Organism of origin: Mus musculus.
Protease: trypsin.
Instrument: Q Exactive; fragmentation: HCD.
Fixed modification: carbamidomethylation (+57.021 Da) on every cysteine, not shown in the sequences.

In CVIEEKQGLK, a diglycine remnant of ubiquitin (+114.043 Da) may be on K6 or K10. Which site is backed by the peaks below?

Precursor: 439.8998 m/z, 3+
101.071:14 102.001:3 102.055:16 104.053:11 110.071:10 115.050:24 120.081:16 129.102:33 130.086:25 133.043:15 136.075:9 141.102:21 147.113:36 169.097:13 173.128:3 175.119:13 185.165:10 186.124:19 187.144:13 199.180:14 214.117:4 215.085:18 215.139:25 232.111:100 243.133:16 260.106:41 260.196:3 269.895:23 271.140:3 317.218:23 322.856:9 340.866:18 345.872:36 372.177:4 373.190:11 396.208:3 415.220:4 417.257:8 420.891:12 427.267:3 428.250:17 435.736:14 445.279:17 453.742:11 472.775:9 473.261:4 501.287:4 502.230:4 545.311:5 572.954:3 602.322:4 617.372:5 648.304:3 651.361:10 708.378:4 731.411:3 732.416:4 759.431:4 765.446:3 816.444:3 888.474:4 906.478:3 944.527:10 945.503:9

The assignment to K6 agrees with y(1) at 147.113, y(3) at 317.218 and y(4) at 445.279, while the assignment to K10 does not. The modification is placed on K6, which gives CVIEEK[GG]QGLK.

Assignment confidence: almost certain, 99%
Annotation: 147.113 is y(1) | 260.196 is y(2) | 317.218 is y(3) | 445.279 is y(4) | 816.444 is y(6) | 945.503 is y(7) | 473.261 is y(7)^2 | 260.106 is b(2) | 373.190 is b(3) | 502.230 is b(4) | 129.102 is y(1)-H2O | 130.086 is y(1)-NH3 | 427.267 is y(4)-H2O | 428.250 is y(4)-NH3 | 133.043 is a(1) | 232.111 is a(2) | 372.177 is IEE internal | 101.071 is imm Q | 102.055 is imm E